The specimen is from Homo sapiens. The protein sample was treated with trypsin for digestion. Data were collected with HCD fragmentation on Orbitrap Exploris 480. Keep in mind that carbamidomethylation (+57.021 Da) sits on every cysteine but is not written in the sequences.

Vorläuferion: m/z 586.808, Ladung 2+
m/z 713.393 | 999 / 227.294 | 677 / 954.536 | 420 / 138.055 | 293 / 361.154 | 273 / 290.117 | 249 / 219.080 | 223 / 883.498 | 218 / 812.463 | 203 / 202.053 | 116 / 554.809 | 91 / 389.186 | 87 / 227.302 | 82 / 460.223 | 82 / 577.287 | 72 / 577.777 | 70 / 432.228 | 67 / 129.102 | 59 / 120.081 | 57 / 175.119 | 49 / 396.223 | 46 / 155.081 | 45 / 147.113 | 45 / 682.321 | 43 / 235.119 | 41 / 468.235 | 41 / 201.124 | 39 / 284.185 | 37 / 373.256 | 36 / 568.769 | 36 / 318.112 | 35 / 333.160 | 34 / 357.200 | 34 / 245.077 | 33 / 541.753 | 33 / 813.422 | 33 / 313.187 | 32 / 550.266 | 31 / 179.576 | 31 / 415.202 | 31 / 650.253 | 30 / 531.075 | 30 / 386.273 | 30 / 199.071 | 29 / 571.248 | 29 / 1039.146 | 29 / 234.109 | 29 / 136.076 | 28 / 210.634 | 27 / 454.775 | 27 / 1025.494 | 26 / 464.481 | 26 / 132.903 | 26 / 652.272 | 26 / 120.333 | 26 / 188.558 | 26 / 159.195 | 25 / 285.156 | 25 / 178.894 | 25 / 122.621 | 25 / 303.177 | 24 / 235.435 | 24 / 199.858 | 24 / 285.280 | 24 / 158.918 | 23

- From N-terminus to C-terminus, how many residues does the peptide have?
  A total of 11 residues.

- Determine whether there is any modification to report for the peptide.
  Yes; oxidation on M2.

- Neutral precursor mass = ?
  The calculation (m/z − 1.00728) × 2 returns 1171.601 Da.

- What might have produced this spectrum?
  1) AM[Oxidation]AAVPQDVVR (0.99)

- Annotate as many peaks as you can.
  155.081,b2-CH4SO
175.119,y1
219.080,b2
290.117,b3
333.160,a4
357.200,y6(2+)
361.154,b4
373.256,y3
389.186,internal M[Oxidation]AAV
396.223,b5-CH4SO
432.228,a5
460.223,b5
554.809,parent-CH4SO(2+)
713.393,y6
812.463,y7
883.498,y8
954.536,y9

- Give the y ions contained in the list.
  y1, y3, y6, y7, y8 and y9.

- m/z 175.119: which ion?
  The m/z 175.119 peak is y1, meaning the last residue (R), charge 1+.

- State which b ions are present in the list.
  b2, b3, b4 and b5.